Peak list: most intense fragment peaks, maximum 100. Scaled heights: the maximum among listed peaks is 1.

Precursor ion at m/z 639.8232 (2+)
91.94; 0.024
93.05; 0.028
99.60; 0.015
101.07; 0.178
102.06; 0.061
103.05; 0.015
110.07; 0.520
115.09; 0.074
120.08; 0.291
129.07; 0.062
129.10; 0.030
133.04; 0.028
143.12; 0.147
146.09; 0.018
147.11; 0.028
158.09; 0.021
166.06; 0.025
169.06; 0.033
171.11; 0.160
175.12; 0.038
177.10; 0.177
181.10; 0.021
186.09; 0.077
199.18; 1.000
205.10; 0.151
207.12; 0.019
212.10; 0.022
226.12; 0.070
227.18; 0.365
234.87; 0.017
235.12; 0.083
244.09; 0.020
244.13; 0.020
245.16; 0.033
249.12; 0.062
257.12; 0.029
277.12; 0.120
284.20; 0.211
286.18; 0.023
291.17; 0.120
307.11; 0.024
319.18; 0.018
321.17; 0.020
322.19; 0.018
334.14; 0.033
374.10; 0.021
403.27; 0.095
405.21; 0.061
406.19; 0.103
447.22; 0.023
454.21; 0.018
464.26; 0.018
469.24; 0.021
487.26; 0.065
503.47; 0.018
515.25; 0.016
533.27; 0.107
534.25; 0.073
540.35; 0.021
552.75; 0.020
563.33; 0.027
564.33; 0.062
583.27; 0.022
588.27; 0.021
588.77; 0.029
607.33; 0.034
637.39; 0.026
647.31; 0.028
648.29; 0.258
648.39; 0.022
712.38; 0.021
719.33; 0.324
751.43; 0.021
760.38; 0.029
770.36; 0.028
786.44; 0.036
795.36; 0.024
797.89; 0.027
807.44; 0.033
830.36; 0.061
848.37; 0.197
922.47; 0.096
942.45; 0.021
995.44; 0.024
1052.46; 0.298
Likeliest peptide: LLGFEAN(deam)GANGSK 0.60 or LLGFEANGAN(deam)GSK 0.40
The doubt is over which residue is modified.
Source protein: Interferon regulatory factor 2-binding protein 2 (IRF2BP2, Q7Z5L9) | Protein positions: 336-348 | Species: Homo sapiens
Marked peaks (top candidate): a2 (199.18), b2 (227.18), y8 (719.33), y11 (1052.46), F immonium (120.08), y7 (648.29), b3 (284.20), y9 (848.37), int GA-CO (101.07), int GF-CO (177.10), int LG (171.11), int GF (205.10), int LG-CO (143.12), int FE (277.12), y3 (291.17), y6 (533.27), int AN (186.09), int GA (129.07), int FE-CO (249.12), E immonium (102.06), y9-H2O (830.36), y4 (405.21), int GFE (334.14), y1-H2O (129.10), y1 (147.11), y10 (995.44), int LGFE (447.22), y12++ (583.27), int AN-CO (158.09), int AN(deam)G (244.09), y6-H2O (515.25)

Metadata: Organism: Homo sapiens. Proteolysis: trypsin. Which fragmentation method? HCD.